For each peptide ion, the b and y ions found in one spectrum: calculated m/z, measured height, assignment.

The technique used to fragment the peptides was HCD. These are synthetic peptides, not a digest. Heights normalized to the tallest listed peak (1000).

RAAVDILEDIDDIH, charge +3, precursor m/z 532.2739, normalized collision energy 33
• 513.28 1000 b5
• 626.36 860 b6
• 156.08 460 y1
• 499.21 220 y4
• 739.45 200 b7
• 269.16 190 y2
• 727.33 170 y6
• 856.37 160 y7
• 612.30 110 y5
• 384.19 80 y3
• 983.52 50 b9
• 398.25 40 b4
• 969.45 30 y8
• 299.18 20 b3
• 306.65 20 y5²⁺
• 313.68 20 b6²⁺
• 868.49 20 b8
• 257.14 10 b5²⁺
• 370.23 10 b7²⁺

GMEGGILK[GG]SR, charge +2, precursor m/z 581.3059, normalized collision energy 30
• 844.50 1000 y7
• 617.37 950 y4
• 973.54 610 y8
• 504.29 480 y3
• 189.07 370 b2
• 787.48 350 y6
• 262.15 290 y2
• 730.46 190 y5
• 487.27 130 y8²⁺
• 318.11 100 b3
• 175.12 70 y1
• 432.15 70 b5
• 545.24 60 b6
• 552.80 50 y9²⁺
• 422.75 40 y7²⁺
• 900.46 40 b8
• 365.73 30 y5²⁺
• 375.13 30 b4
• 394.24 20 y6²⁺
• 658.32 20 b7

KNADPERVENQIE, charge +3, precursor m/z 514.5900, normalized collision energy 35
• 641.31 1000 b11²⁺
• 148.06 900 y1
• 577.28 720 b10²⁺
• 429.21 540 b4
• 520.26 340 b9²⁺
• 261.14 160 y2
• 1153.56 150 b10
• 406.21 90 b7²⁺
• 243.15 60 b2
• 314.18 60 b3
• 455.74 60 b8²⁺
• 697.85 40 b12²⁺
• 526.26 20 b5
• 655.30 20 b6
• 811.41 20 b7
• 1281.62 20 b11
• 215.11 10 b4²⁺
• 503.25 10 y4

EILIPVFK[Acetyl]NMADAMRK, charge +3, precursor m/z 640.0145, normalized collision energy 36
• 725.37 1000 y12²⁺
• 1253.61 800 y10
• 243.13 710 b2
• 936.44 600 y8
• 627.31 430 y10²⁺
• 505.29 410 y4
• 691.36 330 y6
• 620.32 180 y5
• 1106.54 180 y9
• 356.22 170 b3
• 822.40 130 y7
• 1449.73 120 y12
• 147.11 100 y1
• 1352.68 100 y11

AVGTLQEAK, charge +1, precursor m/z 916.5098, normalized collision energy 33
• 329.18 1000 b4
• 746.40 840 y7
• 475.25 800 y4
• 588.34 570 y5
• 347.19 360 y3
• 699.37 340 b7
• 442.27 310 b5
• 218.15 300 y2
• 570.32 250 b6
• 171.11 240 b2
• 689.38 210 y6
• 228.13 160 b3
• 770.40 160 b8
• 147.11 130 y1
• 845.47 110 y8

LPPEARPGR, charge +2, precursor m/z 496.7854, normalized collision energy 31
• 440.24 1000 y8²⁺
• 782.43 380 y7
• 391.72 127 y7²⁺
• 211.14 99 b2
• 278.67 70 y5²⁺
• 175.12 42 y1
• 329.19 42 y3
• 556.33 42 y5
• 664.38 14 b6
• 685.37 14 y6

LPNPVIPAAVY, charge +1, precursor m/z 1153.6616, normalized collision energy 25
• 634.39 1000 b6
• 521.31 360 b5
• 972.59 210 b10
• 520.28 200 y5
• 873.52 130 b9
• 829.48 100 y8
• 633.36 70 y6
• 802.48 60 b8
• 325.19 50 b3
• 943.52 30 y9
• 422.24 20 b4
• 1040.58 20 y10
• 731.45 10 b7

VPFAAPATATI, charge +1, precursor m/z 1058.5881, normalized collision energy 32
• 573.32 1000 y6
• 486.27 660 b5
• 415.23 600 b4
• 197.13 230 b2
• 344.20 210 b3
• 233.15 200 y2
• 644.36 150 y7
• 654.36 130 b7
• 405.23 70 y4
• 583.32 70 b6
• 826.45 60 b9
• 755.41 50 b8
• 927.49 30 b10
• 959.52 30 y10

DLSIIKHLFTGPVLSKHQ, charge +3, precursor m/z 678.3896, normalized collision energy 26
• 903.03 1000 y16²⁺
• 404.74 895 y7²⁺
• 147.08 663 y1
• 802.97 610 y14²⁺
• 229.12 579 b2
• 808.47 579 y7
• 433.25 526 y8²⁺
• 284.14 516 y2
• 613.35 505 b11²⁺
• 865.49 495 y8
• 612.35 474 y5
• 483.77 432 y9²⁺
• 316.15 421 b3
• 499.26 400 y4
• 613.85 400 y11²⁺
• 711.41 400 y6
• 966.54 400 y9
• 534.32 379 b9²⁺
• 746.43 368 y13²⁺
• 682.38 347 y12²⁺
• 584.84 316 b10²⁺
• 460.78 284 b8²⁺
• 859.51 274 y15²⁺
• 429.23 211 b4
• 875.52 211 b16²⁺
• 557.31 189 y10²⁺
• 920.56 158 b8
• 412.23 147 y3
• 767.95 147 b14²⁺
• 542.32 137 b5
• 944.05 126 b17²⁺
• 1067.62 126 b9
• 1113.61 126 y10
• 1225.69 116 b11
• 404.24 95 b7²⁺
• 661.88 95 b12²⁺
• 1168.67 84 b10
• 807.47 74 b7
• 1226.69 74 y11
• 811.47 63 b15²⁺
• 306.68 21 y5²⁺
• 356.21 11 y6²⁺

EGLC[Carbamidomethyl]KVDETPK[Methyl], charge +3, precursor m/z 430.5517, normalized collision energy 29
• 603.30 1000 y5
• 495.75 990 y8²⁺
• 258.18 830 y2
• 702.37 590 y6
• 415.73 520 y7²⁺
• 488.27 460 y4
• 359.23 380 y3
• 161.13 180 y1
• 580.80 160 y10²⁺
• 830.46 100 y7
• 552.29 80 y9²⁺
• 187.07 60 b2
• 129.59 30 y2²⁺
• 302.15 30 y5²⁺
• 990.49 30 y8
• 180.12 20 y3²⁺

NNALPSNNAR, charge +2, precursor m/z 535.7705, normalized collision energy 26
• 658.33 1000 y6
• 300.13 480 b3
• 229.09 220 b2
• 771.41 160 y7
• 842.45 110 y8
• 413.21 100 b4
• 329.67 40 y6²⁺
• 386.21 20 y7²⁺
• 561.27 20 y5

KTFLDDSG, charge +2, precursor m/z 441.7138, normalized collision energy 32
• 720.36 1000 b6
• 163.07 950 y2
• 605.33 560 b5
• 490.30 430 b4
• 377.22 310 b3
• 230.15 200 b2
• 278.10 50 y3
• 807.39 40 b7
• 303.17 30 b5²⁺

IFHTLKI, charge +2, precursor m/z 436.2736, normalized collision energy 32
• 306.20 1000 y5²⁺
• 611.39 930 y5
• 758.46 890 y6
• 132.10 710 y1
• 260.20 650 y2
• 499.27 590 b4
• 398.22 550 b3
• 379.73 530 y6²⁺
• 474.33 520 y4
• 612.35 270 b5
• 373.28 190 y3
• 370.73 170 b6²⁺
• 261.16 140 b2
• 740.45 140 b6

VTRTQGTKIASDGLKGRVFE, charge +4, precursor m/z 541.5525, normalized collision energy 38
• 607.32 1000 y5
• 735.41 620 y6
• 589.81 460 y11²⁺
• 453.26 310 y8²⁺
• 744.40 310 b7
• 148.06 300 y1
• 646.35 300 y12²⁺
• 368.21 200 y6²⁺
• 643.35 200 b6
• 554.29 190 y10²⁺
• 872.49 160 b8
• 493.29 150 b9²⁺
• 905.52 140 y8
• 688.71 130 y19³⁺
• 586.33 120 b5
• 1107.58 110 y10
• 295.13 100 y2
• 1178.62 100 y11
• 710.40 90 y13²⁺
• 357.22 80 b3
• 510.78 80 y9²⁺
• 629.84 80 b12²⁺
• 658.35 80 b13²⁺
• 436.75 70 b8²⁺
• 1020.55 70 y9
• 201.12 60 b2
• 528.81 60 b10²⁺
• 550.30 60 y4
• 590.67 60 b17³⁺
• 458.27 50 b4
• 572.33 50 b11²⁺
• 848.50 50 y7
• 1291.70 30 y12
• 424.75 20 y7²⁺
• 473.94 20 y13³⁺
• 603.00 20 y17³⁺
• 655.03 20 y18³⁺
• 985.58 20 b9
• 372.70 10 b7²⁺
• 439.24 10 b13³⁺